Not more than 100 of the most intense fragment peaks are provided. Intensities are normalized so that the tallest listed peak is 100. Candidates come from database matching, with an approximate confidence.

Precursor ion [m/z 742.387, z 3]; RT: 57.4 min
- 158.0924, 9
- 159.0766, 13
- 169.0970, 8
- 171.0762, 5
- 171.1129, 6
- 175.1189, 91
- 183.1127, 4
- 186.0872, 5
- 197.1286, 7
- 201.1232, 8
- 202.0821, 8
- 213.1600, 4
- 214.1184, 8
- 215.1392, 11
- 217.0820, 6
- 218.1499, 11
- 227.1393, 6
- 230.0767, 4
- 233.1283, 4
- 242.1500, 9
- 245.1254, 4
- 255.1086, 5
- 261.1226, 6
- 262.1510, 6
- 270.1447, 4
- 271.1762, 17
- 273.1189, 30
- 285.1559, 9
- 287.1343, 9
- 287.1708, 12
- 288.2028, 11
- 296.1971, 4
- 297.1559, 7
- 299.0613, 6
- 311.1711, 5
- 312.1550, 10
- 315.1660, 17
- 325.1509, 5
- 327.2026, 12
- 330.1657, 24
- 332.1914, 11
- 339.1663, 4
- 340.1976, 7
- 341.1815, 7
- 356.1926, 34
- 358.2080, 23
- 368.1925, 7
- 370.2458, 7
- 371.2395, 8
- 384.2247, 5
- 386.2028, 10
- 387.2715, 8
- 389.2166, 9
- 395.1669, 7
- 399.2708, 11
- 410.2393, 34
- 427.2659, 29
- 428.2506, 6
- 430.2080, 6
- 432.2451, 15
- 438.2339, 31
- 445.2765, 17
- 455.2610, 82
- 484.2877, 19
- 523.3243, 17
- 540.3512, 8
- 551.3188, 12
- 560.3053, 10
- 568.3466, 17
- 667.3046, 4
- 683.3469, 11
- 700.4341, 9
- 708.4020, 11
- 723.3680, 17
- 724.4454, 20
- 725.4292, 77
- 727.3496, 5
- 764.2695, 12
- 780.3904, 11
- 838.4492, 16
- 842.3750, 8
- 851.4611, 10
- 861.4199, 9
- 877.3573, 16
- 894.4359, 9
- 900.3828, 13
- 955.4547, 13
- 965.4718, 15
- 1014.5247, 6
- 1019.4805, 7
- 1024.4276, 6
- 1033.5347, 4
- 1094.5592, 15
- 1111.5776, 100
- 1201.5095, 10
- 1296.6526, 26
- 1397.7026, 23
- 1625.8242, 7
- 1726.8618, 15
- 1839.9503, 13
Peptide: ASGGILTDLTGQPYKYDLNAK, confident, 99%
Mods: none | Chemical formula: C99H157N25O33 | Calculated mass: 2224.1376 Da | Bonds covered: 15 of 20 | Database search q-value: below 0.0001 | From protein: 3'(2'),5'-bisphosphate nucleotidase 1 (G4V7H0)
Labelled peaks:
159.0766  b2
201.1232  y2-NH3
202.0821  internal SGG
218.1499  y2
245.1254  a4
255.1086  b4-H2O
273.1189  b4
287.1343  internal TGQ
312.1550  internal LTD-H2O
315.1660  y3-NH3
330.1657  internal LTD
332.1914  y3
358.2080  a5
368.1925  b5-H2O
386.2028  b5
389.2166  internal PYK
427.2659  y4-H2O
428.2506  y4-NH3
445.2765  y4
560.3053  y5
667.3046  internal PYKYD
723.3680  y6
780.3904  internal PYKYDL
851.4611  y7
1014.5247  y8
1094.5592  y9-NH3
1111.5776  y9
1296.6526  y11
1397.7026  y12
1625.8242  y14
1726.8618  y15
1839.9503  y16

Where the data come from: The analysed material came from Schistosoma mansoni. Conditions of this sample: material: esophageal fragment; time: adult, 45 days after mouse infection. The proteins underwent trypsin digestion.